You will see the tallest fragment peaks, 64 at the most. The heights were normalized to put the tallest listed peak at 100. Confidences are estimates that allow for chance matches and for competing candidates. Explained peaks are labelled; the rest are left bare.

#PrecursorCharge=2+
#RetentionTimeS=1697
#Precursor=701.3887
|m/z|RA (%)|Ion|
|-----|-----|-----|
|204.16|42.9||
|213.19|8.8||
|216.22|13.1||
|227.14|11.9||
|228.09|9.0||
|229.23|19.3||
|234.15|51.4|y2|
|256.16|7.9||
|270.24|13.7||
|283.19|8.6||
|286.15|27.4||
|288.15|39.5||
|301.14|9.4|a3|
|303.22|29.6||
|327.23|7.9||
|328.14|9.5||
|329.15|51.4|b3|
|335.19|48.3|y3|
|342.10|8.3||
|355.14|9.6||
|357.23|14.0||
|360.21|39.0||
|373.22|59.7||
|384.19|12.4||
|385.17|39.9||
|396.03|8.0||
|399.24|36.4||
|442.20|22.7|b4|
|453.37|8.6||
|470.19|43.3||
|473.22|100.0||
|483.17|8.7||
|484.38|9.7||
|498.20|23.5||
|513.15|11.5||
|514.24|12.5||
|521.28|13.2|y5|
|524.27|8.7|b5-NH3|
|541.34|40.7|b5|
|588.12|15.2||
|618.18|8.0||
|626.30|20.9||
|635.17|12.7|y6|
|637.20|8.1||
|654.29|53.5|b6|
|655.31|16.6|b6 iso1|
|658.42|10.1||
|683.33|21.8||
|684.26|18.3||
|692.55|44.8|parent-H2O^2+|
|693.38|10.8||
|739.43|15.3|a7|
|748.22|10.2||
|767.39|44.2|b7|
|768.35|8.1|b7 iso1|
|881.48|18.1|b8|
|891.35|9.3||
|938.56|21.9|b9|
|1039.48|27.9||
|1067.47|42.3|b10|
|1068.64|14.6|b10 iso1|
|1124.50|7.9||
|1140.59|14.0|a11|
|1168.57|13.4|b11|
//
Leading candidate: RGDIVIINGETSK
ID confidence: 0.99
Modifications: none
Cleavages seen: 9 of 12
Source protein: Signal peptidase I T (sipT, P71013)
Location: 76-88

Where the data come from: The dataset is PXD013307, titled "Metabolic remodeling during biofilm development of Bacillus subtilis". The sample originates from Bacillus subtilis subsp. subtilis NCIB 3610 = ATCC 6051 = DSM 10. Conditions of this sample: strain: NCIB 3610; material: pellicle biofilm cells; time: 28 h. Protease for the digest: trypsin. Fragmentation by HCD. Fragment masses are of low resolution, good to about 0.5 m/z.